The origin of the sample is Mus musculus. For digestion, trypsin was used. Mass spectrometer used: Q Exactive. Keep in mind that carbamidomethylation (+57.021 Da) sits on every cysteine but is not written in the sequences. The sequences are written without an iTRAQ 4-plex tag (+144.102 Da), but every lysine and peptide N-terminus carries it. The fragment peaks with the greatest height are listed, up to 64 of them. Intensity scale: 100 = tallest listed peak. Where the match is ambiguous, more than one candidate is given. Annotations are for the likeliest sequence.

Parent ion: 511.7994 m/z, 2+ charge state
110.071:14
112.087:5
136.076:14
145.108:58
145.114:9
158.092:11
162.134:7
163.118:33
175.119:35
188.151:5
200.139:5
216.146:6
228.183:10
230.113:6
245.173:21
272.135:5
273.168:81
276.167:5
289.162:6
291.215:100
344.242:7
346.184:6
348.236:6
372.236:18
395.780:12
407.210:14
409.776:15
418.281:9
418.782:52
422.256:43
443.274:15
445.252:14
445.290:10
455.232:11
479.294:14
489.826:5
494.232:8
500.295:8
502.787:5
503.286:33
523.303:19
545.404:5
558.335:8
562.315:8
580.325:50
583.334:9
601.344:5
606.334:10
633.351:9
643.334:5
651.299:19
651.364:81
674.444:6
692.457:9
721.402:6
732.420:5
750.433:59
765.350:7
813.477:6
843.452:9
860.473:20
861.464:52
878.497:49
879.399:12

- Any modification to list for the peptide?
  Negative.

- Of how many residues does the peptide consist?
  A total of 7 residues.

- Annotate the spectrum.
  291.22 is y1 +K, 422.26 is y2 +M, 523.30 is y3 +T, 580.33 is y4 +G, 651.36 is y5 +A, 750.43 is y6 +V, 273.17 is b1 +Q, 372.24 is b2 +V, 443.27 is b3 +A, 500.30 is b4 +G, 601.34 is b5 +T, 562.32 is y4-H2O, 633.35 is y5-H2O, 732.42 is y6-H2O, 583.33 is b5-H2O, 245.17 is a1, 344.24 is a2, 503.29 is prec-NH3 2+, 230.11 is internal AGT, 145.11 is tag ion

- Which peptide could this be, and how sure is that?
  QVAGTMK
Confidence: almost certain, 99%

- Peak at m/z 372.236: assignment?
  The signal at m/z 372.236 is annotated b2: the first 2 residues (QV), charge 1+.

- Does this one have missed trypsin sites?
  The peptide contains none.

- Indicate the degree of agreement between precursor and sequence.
  Computed m/z 511.7990, giving +0.8 ppm error.

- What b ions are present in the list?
  b1, b2, b3, b4 and b5.